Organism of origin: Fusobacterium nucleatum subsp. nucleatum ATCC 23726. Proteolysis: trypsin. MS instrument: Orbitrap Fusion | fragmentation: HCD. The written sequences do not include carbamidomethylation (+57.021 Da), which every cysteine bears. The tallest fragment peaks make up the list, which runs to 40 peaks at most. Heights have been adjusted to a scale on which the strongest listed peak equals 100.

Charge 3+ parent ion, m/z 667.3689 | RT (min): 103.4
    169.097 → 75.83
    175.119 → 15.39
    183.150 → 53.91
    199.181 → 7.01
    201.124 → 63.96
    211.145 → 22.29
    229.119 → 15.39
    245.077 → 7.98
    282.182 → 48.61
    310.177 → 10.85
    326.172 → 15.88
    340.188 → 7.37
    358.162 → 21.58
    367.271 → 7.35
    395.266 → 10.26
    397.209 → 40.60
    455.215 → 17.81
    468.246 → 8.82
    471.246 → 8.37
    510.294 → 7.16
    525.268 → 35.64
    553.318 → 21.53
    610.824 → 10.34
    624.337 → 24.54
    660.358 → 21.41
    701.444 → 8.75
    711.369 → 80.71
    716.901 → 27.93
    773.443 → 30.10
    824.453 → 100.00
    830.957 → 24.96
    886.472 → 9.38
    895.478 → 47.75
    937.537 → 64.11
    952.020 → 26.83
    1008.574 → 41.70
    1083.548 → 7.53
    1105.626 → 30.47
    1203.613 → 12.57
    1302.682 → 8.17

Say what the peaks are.
y1 (175.12), a2 (183.15), b2 (211.15), b3 (340.19), LED internal (358.16), b4 (455.22), LEDI internal (471.25), y10²⁺ (610.82), y11²⁺ (660.36), y6 (701.44), y12²⁺ (716.90), y13²⁺ (773.44), y14²⁺ (830.96), y15-H2O²⁺ (886.47), y15²⁺ (895.48), y16²⁺ (952.02), y10-NH3 (1203.61), y11-NH3 (1302.68)

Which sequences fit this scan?
PLEDIIVFNEEGVTIRR
Posterior probability: 99%

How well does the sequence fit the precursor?
Theoretical m/z 667.3652; mass error +5.5 ppm.

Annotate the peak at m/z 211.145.
m/z: 211.145 | Ion: b2 | Description: the first 2 residues (PL), charge 1+

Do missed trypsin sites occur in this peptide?
Yes, 1: after R16.